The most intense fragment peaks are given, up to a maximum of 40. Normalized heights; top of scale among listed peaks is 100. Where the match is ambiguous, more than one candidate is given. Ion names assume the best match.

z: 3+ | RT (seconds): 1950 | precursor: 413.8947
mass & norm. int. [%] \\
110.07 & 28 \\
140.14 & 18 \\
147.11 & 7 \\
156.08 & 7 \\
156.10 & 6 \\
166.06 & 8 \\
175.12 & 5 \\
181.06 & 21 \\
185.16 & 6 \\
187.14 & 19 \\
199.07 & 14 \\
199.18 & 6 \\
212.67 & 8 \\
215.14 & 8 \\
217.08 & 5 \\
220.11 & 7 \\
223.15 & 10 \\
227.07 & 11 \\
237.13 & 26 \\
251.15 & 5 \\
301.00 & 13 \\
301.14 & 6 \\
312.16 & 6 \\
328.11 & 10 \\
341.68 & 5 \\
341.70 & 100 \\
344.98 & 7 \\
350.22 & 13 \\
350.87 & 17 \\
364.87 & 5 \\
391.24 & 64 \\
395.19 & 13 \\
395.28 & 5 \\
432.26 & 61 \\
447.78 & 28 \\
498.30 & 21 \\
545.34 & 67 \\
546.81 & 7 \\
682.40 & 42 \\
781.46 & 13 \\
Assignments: 175.12: y1 +R; 432.26: y3 +GK[Lactyl]; 545.34: y4 +I; 682.40: y5 +H; 341.70: y5^2+; 781.46: y6 +V; 391.24: y6^2+; 447.78: y7^2+ +L; 498.30: y8^2+ +T; 546.81: y9-H2O^2+; 227.07: b2-H2O; 328.11: b3-H2O; 217.08: a2; 187.14: internal TL-CO; 215.14: internal TL; 223.15: internal HI-CO; 237.13: internal VH; 251.15: internal HI; 350.22: internal LVH; 110.07: imm(H)
Leading candidate: EDTLVHIGK[Lactyl]R (very likely, 85%); anything else (long shot, 15%)
Formula: C53H90N16O18
Theoretical neutral mass: 1238.6619 Da
Precursor mass error: +0.3 ppm
Matched intensity: 75%
Backbone bonds with an ion: 7 of 9
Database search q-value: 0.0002

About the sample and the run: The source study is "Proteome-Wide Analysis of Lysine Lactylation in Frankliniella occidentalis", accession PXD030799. The sample material stems from Frankliniella sp. BIOUG14947-G11. The sample: material: whole insect; extract: anti-lactyllysine immunoaffinity enrichment. Proteins were proteolysed with trypsin. These are HCD spectra acquired on Q Exactive HF.